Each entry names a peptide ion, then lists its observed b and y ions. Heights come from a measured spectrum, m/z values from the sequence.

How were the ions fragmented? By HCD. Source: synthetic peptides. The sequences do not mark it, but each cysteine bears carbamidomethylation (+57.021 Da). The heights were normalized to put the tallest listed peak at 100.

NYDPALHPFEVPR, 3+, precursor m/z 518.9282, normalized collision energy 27
175.119   2 "y1"; 272.172   3 "y2"; 278.114   12 "b2"; 371.240   2 "y3";
372.706   10 "y6^2"; 393.140   12 "b3"; 441.235   8 "y7^2"; 497.777   3 "y8^2";
500.283   2 "y4"; 533.296   4 "y9^2"; 581.822   100 "y10^2"; 639.336   33 "y11^2";
647.351   4 "y5"; 720.867   7 "y12^2"; 744.404   30 "y6"; 881.463   7 "y7";
994.547   3 "y8"

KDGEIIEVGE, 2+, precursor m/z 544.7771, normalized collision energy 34
148.060   62 "y1"; 205.082   100 "y2"; 244.129   8 "b2"; 301.151   2 "b3";
304.150   16 "y3"; 328.684   2 "b6^2"; 393.206   3 "b7^2"; 430.193   8 "b4";
433.193   3 "y4"; 543.277   28 "b5"; 656.361   23 "b6"; 785.404   44 "b7";
884.472   12 "b8"; 941.494   4 "b9"

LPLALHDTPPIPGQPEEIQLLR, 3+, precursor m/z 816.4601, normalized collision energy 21
479.771   3 "b9^2"; 499.287   14 "y8^2"; 528.298   8 "b10^2"; 563.317   1 "y9^2";
584.840   11 "b11^2"; 633.366   2 "b12^2"; 640.354   100 "y11^2"; 642.430   1 "y5";
725.906   11 "b14^2"; 793.949   6 "y14^2"; 861.483   7 "b8"; 997.568   22 "y8";
1168.672   40 "b11"; 1182.648   2 "y10"; 1279.700   10 "y11"; 1450.805   3 "b14"

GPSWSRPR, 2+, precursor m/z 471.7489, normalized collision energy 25
155.081   52 "b2"; 175.119   61 "y1"; 242.114   46 "b3"; 272.172   100 "y2";
351.196   51 "y5^2"; 394.712   40 "y6^2"; 515.305   41 "y4"; 671.326   80 "b6";
701.384   45 "y5"; 768.379   28 "b7"; 788.416   48 "y6"

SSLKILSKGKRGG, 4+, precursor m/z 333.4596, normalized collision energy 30
175.071   9 "b2"; 237.643   5 "y5^2"; 289.162   9 "y3"; 301.690   23 "y6^2";
345.206   65 "y7^2"; 348.561   7 "y10^3"; 386.256   7 "y11^3"; 401.748   60 "y8^2";
415.266   21 "y12^3"; 417.257   8 "y4"; 458.290   60 "y9^2"; 474.278   100 "y5";
522.338   60 "y10^2"; 602.373   24 "y6"; 689.405   49 "y7"; 802.489   32 "y8";
915.573   11 "y9"

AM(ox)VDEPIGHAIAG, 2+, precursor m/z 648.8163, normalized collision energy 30
147.076   8 "y2"; 219.080   100 "b2"; 260.160   3 "y3"; 318.148   20 "b3";
433.175   12 "b4"; 468.257   6 "y5"; 483.721   18 "b9^2"; 519.240   26 "b10^2";
525.278   13 "y6"; 575.782   7 "b11^2"; 611.300   2 "b12^2"; 638.362   2 "y7";
735.415   40 "y8"; 772.355   2 "b7"; 864.457   12 "y9"; 979.484   25 "y10";
1037.472   7 "b10"; 1078.553   39 "y11"; 1150.556   3 "b11"

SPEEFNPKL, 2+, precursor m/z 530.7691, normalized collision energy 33
132.102   7 "y1"; 185.092   54 "b2"; 260.197   20 "y2"; 314.135   26 "b3";
357.250   99 "y3"; 443.177   21 "b4"; 465.222   2 "b8^2"; 471.293   19 "y4";
487.253   100 "y8^2"; 590.246   13 "b5"; 618.361   29 "y5"; 704.289   18 "b6";
747.404   48 "y6"; 801.341   2 "b7"; 876.446   79 "y7"; 973.499   8 "y8"

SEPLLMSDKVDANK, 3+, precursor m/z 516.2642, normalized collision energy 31
147.113   12 "y1"; 217.082   52 "b2"; 261.156   5 "y2"; 332.193   14 "y3";
337.695   3 "y6^2"; 395.209   1 "y7^2"; 438.725   6 "y8^2"; 447.220   13 "y4";
504.245   19 "y9^2"; 546.288   11 "y5"; 560.787   54 "y10^2"; 617.329   28 "y11^2";
665.855   100 "y12^2"; 674.383   8 "y6"; 789.410   7 "y7"; 876.442   19 "y8";
1007.483   20 "y9"; 1120.567   17 "y10"; 1233.651   3 "y11"

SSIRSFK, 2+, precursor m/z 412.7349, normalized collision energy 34
147.113   100 "y1"; 175.071   35 "b2"; 222.632   5 "b4^2"; 294.181   14 "y2";
369.219   58 "y6^2"; 381.213   16 "y3"; 444.257   60 "b4"; 531.289   71 "b5";
537.314   62 "y4"; 678.357   57 "b6"; 737.430   90 "y6"

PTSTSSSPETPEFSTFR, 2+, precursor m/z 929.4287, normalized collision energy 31
175.119   8 "y1"; 199.108   20 "b2"; 286.140   11 "b3"; 322.187   3 "y2";
387.187   7 "b4"; 423.235   4 "y3"; 474.219   5 "b5"; 510.267   8 "y4";
561.251   3 "b6"; 605.791   5 "y10^2"; 648.284   3 "b7"; 649.307   2 "y11^2";
657.336   13 "y5"; 786.378   3 "y6"; 874.379   2 "b9"; 883.431   48 "y7";
975.427   2 "b10"; 984.479   20 "y8"; 1113.521   6 "y9"; 1210.574   100 "y10";
1297.606   28 "y11"; 1384.638   24 "y12"; 1471.670   17 "y13"; 1572.718   7 "y14";
1659.750   10 "y15"; 1760.797   3 "y16"

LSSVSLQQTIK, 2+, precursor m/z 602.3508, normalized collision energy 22
147.113   9 "y1"; 201.123   24 "b2"; 260.197   4 "y2"; 288.155   7 "b3";
361.245   6 "y3"; 387.224   11 "b4"; 409.243   2 "y7^2"; 458.777   3 "y8^2";
474.256   5 "b5"; 489.303   10 "y4"; 502.293   18 "y9^2"; 545.809   9 "y10^2";
587.340   3 "b6"; 617.362   20 "y5"; 715.398   3 "b7"; 730.446   20 "y6";
817.478   100 "y7"; 843.457   1 "b8"; 916.546   16 "y8"; 944.505   1 "b9";
1003.578   41 "y9"; 1057.589   2 "b10"; 1090.610   16 "y10"

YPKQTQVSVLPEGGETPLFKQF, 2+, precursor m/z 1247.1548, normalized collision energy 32
261.123   10 "b2"; 294.145   16 "y2"; 389.218   22 "b3"; 422.240   40 "y3";
517.277   23 "b4"; 569.308   18 "y4"; 618.325   10 "b5"; 682.392   20 "y5";
746.383   22 "b6"; 779.445   72 "y6"; 845.452   41 "b7"; 880.493   10 "y7";
932.484   22 "b8"; 1031.552   45 "b9"; 1066.557   6 "y9"; 1123.578   15 "y10";
1144.636   100 "b10"; 1164.615   9 "b21^2"; 1165.623   7 "y21^2"; 1349.674   85 "y12";
1370.731   9 "b12"; 1462.758   21 "y13"; 1648.858   16 "y15"; 1714.865   8 "b16";
1977.033   5 "y18"

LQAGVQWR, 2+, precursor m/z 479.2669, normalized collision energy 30
175.119   6 "y1"; 242.150   26 "b2"; 313.187   4 "b3"; 361.198   5 "y2";
489.257   11 "y3"; 588.325   3 "y4"; 645.347   26 "y5"; 716.384   100 "y6";
844.442   7 "y7"